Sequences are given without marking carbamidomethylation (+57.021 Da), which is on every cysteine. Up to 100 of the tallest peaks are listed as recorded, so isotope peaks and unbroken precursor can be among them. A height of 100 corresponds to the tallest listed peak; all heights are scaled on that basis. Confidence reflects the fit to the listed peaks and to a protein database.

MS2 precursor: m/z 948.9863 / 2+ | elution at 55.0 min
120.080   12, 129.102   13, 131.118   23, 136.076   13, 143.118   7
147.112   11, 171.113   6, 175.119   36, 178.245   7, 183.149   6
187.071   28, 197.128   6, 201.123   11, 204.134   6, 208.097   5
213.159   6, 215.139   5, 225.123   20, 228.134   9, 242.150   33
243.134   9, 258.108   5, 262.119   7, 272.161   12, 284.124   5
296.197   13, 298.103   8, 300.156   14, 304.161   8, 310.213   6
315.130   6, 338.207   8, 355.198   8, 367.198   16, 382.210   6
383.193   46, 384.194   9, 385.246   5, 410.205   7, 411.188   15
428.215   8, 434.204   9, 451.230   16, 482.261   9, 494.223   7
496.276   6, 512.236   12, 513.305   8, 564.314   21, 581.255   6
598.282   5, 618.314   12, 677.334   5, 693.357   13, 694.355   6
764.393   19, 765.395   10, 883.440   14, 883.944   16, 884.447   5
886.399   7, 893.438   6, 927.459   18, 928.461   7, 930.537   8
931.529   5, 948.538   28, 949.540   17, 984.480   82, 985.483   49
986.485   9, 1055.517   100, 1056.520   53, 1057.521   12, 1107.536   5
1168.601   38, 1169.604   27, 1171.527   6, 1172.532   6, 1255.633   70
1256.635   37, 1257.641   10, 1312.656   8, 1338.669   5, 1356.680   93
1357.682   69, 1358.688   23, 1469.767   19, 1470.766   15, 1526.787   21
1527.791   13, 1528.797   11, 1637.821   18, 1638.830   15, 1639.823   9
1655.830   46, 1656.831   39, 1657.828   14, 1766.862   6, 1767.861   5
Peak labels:
1055.517: y9
1356.680: y12
984.480: y8
1255.633: y11
1357.682: y12+i
1056.520: y9+i
985.483: y8+i
1655.830: y15
1656.831: y15+i
1168.601: y10
1256.635: y11+i
175.119: y1
242.150: b2
187.071: internal-EG
1169.604: y10+i
1358.688: y12+2i
1526.787: y14
564.314: y4
225.123: b2-NH3
1469.767: y13
764.393: y6
1637.821: y15-H2O
927.459: y7
451.230: y3
883.944: y16-H2O(2+)+i
411.188: b4-NH3
1470.766: y13+i
1638.830: y15-H2O+i
1657.828: y15+2i
883.440: y16-H2O(2+)
300.156: internal-EGI
693.357: y5
1527.791: y14+i
136.076: Imm-Y
120.080: Imm-F
1057.521: y9+2i
272.161: internal-GIT
1528.797: y14+2i
201.123: internal-SL
1257.641: y11+2i
765.395: y6+i
1639.823: y15-H2O+2i
986.485: y8+2i
243.134: internal-EI
434.204: y3-NH3
428.215: b4
304.161: y2
143.118: internal-GI-CO
410.205: b4-H2O
928.461: y7+i
1766.862: y16-NH3
197.128: internal-IT-H2O
171.113: internal-GI
315.130: internal-QEG
694.355: y5+i
1767.861: y16-NH3+i
258.108: internal-QE
1338.669: y12-H2O
884.447: y16-H2O(2+)+2i
215.139: internal-IT
Proposed peptides: {"IQEGITSLAGYAEIFER": "very high, 99%"}
Modified residues: none | Mass error: -2.6 ppm | Explained intensity: 77% | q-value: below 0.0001 | Precursor neutral mass: 1895.958 Da | Order not shown by the fragments: I1-Q2

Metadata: Species: Prevotella intermedia ATCC 25611 = DSM 20706. Experimental condition: strain: ATCC 25611; medium: brain-heart infusion and tryptic soy broth with hemin, vitamin K and cysteine; time: 24 h growth. Enzymatic digestion was performed using trypsin. Instrument = Orbitrap Fusion Lumos.